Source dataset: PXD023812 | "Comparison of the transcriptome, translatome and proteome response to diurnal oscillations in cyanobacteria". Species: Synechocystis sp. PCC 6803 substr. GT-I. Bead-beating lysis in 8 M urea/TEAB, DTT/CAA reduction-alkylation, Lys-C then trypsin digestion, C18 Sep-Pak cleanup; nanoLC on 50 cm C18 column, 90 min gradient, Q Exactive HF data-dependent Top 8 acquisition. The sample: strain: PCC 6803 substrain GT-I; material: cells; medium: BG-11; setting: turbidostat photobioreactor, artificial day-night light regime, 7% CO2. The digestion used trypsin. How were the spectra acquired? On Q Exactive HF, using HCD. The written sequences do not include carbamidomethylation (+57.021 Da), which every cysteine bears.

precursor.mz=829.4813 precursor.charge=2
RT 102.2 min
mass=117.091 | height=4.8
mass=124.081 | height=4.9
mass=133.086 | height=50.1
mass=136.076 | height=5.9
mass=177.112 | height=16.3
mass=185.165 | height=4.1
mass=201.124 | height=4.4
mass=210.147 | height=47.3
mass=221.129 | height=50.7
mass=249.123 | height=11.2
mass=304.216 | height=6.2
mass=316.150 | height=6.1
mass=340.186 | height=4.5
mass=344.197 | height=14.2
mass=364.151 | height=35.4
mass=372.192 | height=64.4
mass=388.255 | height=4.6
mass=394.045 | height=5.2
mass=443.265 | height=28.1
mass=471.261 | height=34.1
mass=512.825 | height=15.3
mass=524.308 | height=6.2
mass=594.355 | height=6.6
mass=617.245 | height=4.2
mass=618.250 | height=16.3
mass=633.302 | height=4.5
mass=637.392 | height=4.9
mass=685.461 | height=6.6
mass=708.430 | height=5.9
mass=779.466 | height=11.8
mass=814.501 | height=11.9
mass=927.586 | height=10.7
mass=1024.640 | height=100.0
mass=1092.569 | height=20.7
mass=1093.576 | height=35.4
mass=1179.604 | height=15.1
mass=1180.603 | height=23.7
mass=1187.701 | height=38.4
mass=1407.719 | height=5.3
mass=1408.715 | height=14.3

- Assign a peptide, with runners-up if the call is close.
  [Gln->pyro-Glu]-QFLVYPLEALLAAVK
P(correct): 99%

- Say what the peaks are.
  y4 (388.255), y7 (685.461), y8 (814.501), y9 (927.586), y10 (1024.640), y10++ (512.825), y11 (1187.701), y11++ (594.355), b3 (372.192), b4 (471.261), a3 (344.197), a4 (443.265), internal PLE (340.186), internal PLEAL (524.308), internal PLEALL (637.392), imm(Y) (136.076)